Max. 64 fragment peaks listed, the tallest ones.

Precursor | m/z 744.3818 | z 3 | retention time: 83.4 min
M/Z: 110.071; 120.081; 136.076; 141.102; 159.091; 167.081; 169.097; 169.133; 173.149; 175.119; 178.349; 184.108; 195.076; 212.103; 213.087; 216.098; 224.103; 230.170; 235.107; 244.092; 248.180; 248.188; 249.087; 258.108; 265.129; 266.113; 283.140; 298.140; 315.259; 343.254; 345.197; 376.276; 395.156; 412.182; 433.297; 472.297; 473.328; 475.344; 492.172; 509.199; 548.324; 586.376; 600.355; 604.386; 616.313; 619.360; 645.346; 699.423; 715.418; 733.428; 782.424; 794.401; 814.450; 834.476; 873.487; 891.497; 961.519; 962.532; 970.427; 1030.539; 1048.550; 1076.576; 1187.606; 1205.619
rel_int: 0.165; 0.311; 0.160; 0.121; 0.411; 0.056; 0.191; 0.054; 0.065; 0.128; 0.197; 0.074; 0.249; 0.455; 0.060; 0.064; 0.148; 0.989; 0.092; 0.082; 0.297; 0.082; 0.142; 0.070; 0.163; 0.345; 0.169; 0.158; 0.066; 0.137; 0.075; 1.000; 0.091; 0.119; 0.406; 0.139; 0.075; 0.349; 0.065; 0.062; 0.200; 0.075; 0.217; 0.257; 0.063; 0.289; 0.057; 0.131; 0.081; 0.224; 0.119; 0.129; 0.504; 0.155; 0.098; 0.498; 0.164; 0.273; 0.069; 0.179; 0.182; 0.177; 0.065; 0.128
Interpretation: [TMT6plex]-IEQVDFSWNTYADGK[TMT6plex] 99%
Mods: a TMT 6/10/11-plex tag on the N-terminus and a TMT 6/10/11-plex tag on K15 | Calculated mass: 2230.1312 Da | Mass error: -3.4 ppm | Species: Homo sapiens | Residues the ladder does not order: W8-T10
Annotation: Imm-F (120.081), Imm-Y (136.076), Imm-W (159.091), cleaved tag (230.170), int. ADG (244.092), a1 (315.259), b1 (343.254), y1 (376.276), y2 (433.297), b2 (472.297), y3 (548.324), b3 (600.355), y4 (619.360), b4 (699.423), y5 (782.424), b5 (814.450), b6 (961.519), b7-H2O (1030.539), b7 (1048.550)

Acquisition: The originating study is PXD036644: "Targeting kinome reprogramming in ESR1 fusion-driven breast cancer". The study covers Homo sapiens and Mus musculus. The sample: material: patient-derived xenograft tumor; clinical group: ER-positive breast cancer; fraction: 04. The peptides result from digestion with trypsin. Acquisition details: instrument LTQ Orbitrap, fragmentation HCD.